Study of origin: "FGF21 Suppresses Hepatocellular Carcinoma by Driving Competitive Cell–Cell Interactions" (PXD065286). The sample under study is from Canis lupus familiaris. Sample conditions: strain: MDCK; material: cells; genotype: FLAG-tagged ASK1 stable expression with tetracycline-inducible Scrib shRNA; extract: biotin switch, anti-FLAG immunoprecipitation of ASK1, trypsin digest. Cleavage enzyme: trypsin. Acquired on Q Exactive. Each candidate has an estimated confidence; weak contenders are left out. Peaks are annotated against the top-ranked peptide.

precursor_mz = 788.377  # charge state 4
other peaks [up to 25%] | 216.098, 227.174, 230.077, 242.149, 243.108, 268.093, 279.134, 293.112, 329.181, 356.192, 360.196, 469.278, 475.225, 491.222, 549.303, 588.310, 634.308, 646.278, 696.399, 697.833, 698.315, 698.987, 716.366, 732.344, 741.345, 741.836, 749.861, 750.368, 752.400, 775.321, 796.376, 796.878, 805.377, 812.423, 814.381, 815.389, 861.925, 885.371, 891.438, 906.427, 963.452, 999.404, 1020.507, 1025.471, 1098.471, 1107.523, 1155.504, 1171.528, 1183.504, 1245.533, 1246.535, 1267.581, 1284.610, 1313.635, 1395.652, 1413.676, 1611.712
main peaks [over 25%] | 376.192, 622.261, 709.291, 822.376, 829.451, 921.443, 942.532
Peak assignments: 376.192 (y3) | 491.222 (y4) | 622.261 (y5) | 709.291 (y6) | 822.376 (y7) | 921.443 (y8) | 1020.507 (y9) | 242.149 (b2) | 1171.528 (b9) | 1284.610 (b10) | 814.381 (b13++) | 646.278 (b5-NH3) | 775.321 (b6-NH3) | 1267.581 (b10-NH3) | 1395.652 (b11-NH3) | 697.833 (b11-H2O++) | 698.315 (b11-NH3++) | 741.345 (b12-H2O++) | 741.836 (b12-NH3++) | 805.377 (b13-H2O++) | 861.925 (b14-H2O++) | 963.452 (b16-NH3++) | 216.098 (internal-QS) | 230.077 (internal-DN) | 293.112 (internal-YE) | 329.181 (internal-LQS)
Shortlist:
1. QLYEEEIHELQSQISDTSVVLSMDNSR (0.90)
Monoisotopic mass: 3149.4823 Da; Intensity explained: 55%; Backbone bonds with an ion: 11 of 26; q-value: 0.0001; Taxon: Canis lupus; Precursor neutral mass: 3149.479 Da